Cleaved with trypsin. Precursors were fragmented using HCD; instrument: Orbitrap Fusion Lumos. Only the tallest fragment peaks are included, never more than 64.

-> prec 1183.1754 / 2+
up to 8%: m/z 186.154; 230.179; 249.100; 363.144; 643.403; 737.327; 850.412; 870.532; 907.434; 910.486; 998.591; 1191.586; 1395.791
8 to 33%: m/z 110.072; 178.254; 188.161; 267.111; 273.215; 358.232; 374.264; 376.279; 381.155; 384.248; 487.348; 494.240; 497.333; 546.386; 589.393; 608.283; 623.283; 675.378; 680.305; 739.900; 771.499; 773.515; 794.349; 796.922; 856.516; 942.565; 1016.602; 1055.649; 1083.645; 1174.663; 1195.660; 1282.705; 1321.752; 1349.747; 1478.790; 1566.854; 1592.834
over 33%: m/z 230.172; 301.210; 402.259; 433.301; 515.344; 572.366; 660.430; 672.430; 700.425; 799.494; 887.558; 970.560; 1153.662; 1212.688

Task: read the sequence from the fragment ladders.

Precursor at m/z 1183.1754 and 2+, hence neutral mass 2364.336 Da.

In the y series, reading runs from the C-terminus and begins at water plus a proton (19.018):
y1 376.279: +357.261 = K(+229.16)
y2 433.301: +57.022 = G
y3 546.386: +113.085 = L/I
y4 660.430: +114.044 = N
y5 773.515: +113.085 = L/I
y6 887.558: +114.043 = N
y7 1016.602: +129.044 = E
y8 1153.662: +137.060 = H
y9 1282.705: +129.043 = E
y10 1395.791: +113.086 = L/I
y12 1566.854: +171.063 = a gap consistent with G + N
Step from the final y ion to the whole peptide (MH+): 798.49 = a stretch of undetermined residues

Take a proton (1.007) as the start and read the b series from the N-terminus:
b1 301.210: +300.203 = A with the terminal +229.16
b2 402.259: +101.049 = T
b3 515.344: +113.085 = L/I
b4 572.366: +57.022 = G
b5 700.425: +128.059 = Q
b6 799.494: +99.069 = V
b7 856.516: +57.022 = G
b8 970.560: +114.044 = N
b9 1083.645: +113.085 = L/I
b10 1212.688: +129.043 = E
b11 1349.747: +137.059 = H
b12 1478.790: +129.043 = E
b13 1592.834: +114.044 = N

matched_peptide = [TMT6plex]-ATIGQVGNLEHENINIGK[TMT6plex]; calculated_mass = 2364.317 Da. Telling L from I takes more than these masses.

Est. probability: 0.99
Ion assignments:
110.072 → Imm-H
230.172 → tag ion
249.100 → int EH-H2O
267.111 → int EH
273.215 → a1
301.210 → b1
363.144 → int HEN-H2O
374.264 → a2
376.279 → y1
381.155 → int HEN
384.248 → b2-H2O
402.259 → b2
433.301 → y2
487.348 → a3
494.240 → int NLEH
497.333 → b3-H2O
515.344 → b3
546.386 → y3
572.366 → b4
643.403 → y4-NH3
660.430 → y4
672.430 → a5
675.378 → b11++
700.425 → b5
739.900 → b12++
771.499 → a6
773.515 → y5
796.922 → b13++
799.494 → b6
856.516 → b7
870.532 → y6-NH3
887.558 → y6
910.486 → b15++
942.565 → a8
970.560 → b8
998.591 → y7-H2O
1016.602 → y7
1055.649 → a9
1083.645 → b9
1153.662 → y8
1174.663 → precursor-NH3++
1195.660 → b10-NH3
1212.688 → b10
1282.705 → y9
1321.752 → a11
1349.747 → b11
1395.791 → y10
1478.790 → b12
1566.854 → y12
1592.834 → b13